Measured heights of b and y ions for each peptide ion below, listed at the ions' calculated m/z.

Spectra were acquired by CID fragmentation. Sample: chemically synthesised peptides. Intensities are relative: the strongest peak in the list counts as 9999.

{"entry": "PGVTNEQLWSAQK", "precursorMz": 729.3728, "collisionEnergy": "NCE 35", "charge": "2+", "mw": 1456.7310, "mz": [254.150,275.171,346.208,355.198,430.735,433.241,469.241,495.256,552.278,598.283,602.801,619.320,652.336,680.846,732.404,839.426,860.462,989.505,1025.505,1103.548,1112.537,1183.574,1204.596,1303.664,1311.633,1360.686], "intensity": [1094,781,2031,1094,469,7968,1250,312,469,2812,1406,9999,469,1562,312,2968,4843,3281,3281,4687,1250,1094,6093,937,1719,1094], "label": ["b3","y2","y3","b4","y7 2+","y4","b5","y8 2+","y9 2+","b6","y10 2+","y5","y11 2+","y12 2+","y6","b8","y7","y8","b9","y9","b10","b11","y10","y11","b12","y12"]}

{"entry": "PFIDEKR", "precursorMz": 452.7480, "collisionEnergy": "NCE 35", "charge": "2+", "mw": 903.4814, "mz": [175.119,245.128,303.214,330.687,358.213,404.222,432.257,473.239,547.283,602.282,660.367,730.377,807.436], "intensity": [1899,4299,3701,400,900,2300,2099,1200,4299,1400,9999,500,1999], "label": ["y1","b2","y2","y5 2+","b3","y6 2+","y3","b4","y4","b5","y5","b6","y6"]}

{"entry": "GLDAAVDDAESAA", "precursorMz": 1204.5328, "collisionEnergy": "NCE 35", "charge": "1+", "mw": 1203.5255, "mz": [428.214,527.282,642.309,678.258,757.336,777.326,828.373,848.363,919.400,957.416,1034.427,1044.448,1115.485], "intensity": [100,500,300,200,600,300,1200,200,300,3899,200,3798,9999], "label": ["b5","b6","b7","y7","b8","y8","b9","y9","y10","b10","y11","b11","b12"]}

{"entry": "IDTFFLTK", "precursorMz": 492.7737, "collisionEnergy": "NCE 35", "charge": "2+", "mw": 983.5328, "mz": [147.113,229.118,248.160,330.166,361.245,378.718,477.234,508.313,624.303,655.381,737.387,756.429,838.435,871.456], "intensity": [200,3899,700,800,600,300,200,1500,300,1700,400,9999,200,2300], "label": ["y1","b2","y2","b3","y3","y6 2+","b4","y4","b5","y5","b6","y6","b7","y7"]}

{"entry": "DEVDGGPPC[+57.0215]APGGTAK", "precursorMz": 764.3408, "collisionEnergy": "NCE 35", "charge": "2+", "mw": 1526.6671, "mz": [245.077,319.198,344.145,376.219,429.711,433.241,459.172,478.237,506.748,516.194,530.293,535.258,573.215,592.772,601.330,642.306,670.268,706.827,858.414,927.351,955.467,998.388,1012.488,1069.510,1095.441,1152.463,1184.536,1209.484,1310.532,1381.569], "intensity": [600,100,500,100,100,200,600,3701,200,300,6601,300,2400,1400,1700,2900,300,200,1500,900,9999,3798,2099,2700,100,200,2099,100,300,400], "label": ["b2","y3","b3","y4","y9 2+","y5","b4","y10 2+","y11 2+","b5","y6","y12 2+","b6","y13 2+","y7","y14 2+","b7","y15 2+","y9","b9","y10","b10","y11","y12","b11","b12","y13","b13","b14","b15"]}

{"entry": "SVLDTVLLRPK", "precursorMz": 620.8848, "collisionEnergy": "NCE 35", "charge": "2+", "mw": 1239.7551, "mz": [187.108,244.166,300.192,400.267,413.779,415.219,471.293,499.306,513.351,516.266,527.835,547.832,577.369,626.435,725.503,728.419,826.551,841.503,941.578,997.604,1054.662], "intensity": [900,3401,400,5000,1500,1400,1800,600,5898,1200,9999,100,700,5297,3401,800,4899,400,3899,9398,2500], "label": ["b2","y2","b3","y3","y7 2+","b4","y8 2+","b9 2+","y4","b5","y9 2+","b10 2+","y10 2+","y5","y6","b7","y7","b8","y8","b9","y9"]}